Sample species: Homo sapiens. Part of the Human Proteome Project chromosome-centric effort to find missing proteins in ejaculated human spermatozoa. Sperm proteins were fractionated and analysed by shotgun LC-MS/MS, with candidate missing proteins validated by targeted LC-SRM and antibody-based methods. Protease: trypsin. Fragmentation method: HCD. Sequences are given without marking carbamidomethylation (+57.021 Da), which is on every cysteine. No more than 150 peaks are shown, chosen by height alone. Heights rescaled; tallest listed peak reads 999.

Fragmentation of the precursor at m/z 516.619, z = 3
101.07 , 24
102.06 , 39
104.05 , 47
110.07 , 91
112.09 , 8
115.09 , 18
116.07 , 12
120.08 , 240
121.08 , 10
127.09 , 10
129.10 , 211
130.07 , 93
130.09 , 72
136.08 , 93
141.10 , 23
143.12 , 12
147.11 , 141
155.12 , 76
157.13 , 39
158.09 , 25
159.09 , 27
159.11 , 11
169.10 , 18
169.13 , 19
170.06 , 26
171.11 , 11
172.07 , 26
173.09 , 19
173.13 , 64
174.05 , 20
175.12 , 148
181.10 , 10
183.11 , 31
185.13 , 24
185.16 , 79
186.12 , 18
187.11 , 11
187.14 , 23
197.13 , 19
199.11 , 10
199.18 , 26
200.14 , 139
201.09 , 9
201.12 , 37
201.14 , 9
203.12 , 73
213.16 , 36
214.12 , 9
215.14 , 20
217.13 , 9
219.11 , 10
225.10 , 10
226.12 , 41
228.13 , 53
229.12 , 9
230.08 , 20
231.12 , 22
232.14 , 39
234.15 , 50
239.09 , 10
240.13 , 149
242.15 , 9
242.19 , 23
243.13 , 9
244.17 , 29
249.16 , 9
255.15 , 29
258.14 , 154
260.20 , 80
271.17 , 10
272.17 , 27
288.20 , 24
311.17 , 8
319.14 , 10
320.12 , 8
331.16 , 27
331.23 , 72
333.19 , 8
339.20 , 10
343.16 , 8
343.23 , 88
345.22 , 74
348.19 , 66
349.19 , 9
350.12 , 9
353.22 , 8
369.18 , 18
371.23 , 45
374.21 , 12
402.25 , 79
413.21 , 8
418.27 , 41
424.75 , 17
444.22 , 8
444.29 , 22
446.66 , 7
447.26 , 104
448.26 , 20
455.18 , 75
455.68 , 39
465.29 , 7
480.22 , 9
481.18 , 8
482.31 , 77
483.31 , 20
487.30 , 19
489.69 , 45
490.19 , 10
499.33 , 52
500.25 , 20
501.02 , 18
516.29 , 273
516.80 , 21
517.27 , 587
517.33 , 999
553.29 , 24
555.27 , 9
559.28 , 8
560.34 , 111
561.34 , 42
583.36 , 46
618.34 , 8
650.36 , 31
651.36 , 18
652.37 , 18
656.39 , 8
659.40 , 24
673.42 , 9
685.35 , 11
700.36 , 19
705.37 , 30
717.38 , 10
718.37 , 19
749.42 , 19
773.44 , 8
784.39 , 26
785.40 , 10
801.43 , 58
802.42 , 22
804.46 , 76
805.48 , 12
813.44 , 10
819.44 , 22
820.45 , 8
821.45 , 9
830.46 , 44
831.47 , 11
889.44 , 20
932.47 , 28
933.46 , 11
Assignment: EKELAFGNVLVNSK (99%)
Chemical formula: C69H114N18O22
Calculated monoisotopic mass: 1546.8355 Da
Share of listed intensity explained: 24%
Backbone bonds with an ion: 9 of 13
Source protein: Cilia- and flagella-associated protein 65 (CFAP65, Q6ZU64)
Position in protein: 996-1009
Taxon: Homo sapiens
Residues the ladder does not order: E1-K2, E3-F6
Marked peaks: 102.06 = a1 | 120.08 = imm. F | 121.08 = imm. F isotope | 129.10 = y1-18 | 130.09 = y1-17 | 147.11 = y1 | 234.15 = y2 | 240.13 = b2-18 | 258.14 = b2 | 319.14 = FGN internal | 331.16 = y3-17 | 348.19 = y3 | 349.19 = y3 isotope | 353.22 = KEL-18 internal | 369.18 = b3-18 | 371.23 = KEL internal | 447.26 = y4 | 448.26 = y4 isotope | 553.29 = b5-18 | 560.34 = y5 | 561.34 = y5 isotope | 659.40 = y6 | 700.36 = b6-18 | 718.37 = b6 | 773.44 = y7 | 813.44 = y8-17 | 830.46 = y8 | 831.47 = y8 isotope | 889.44 = b8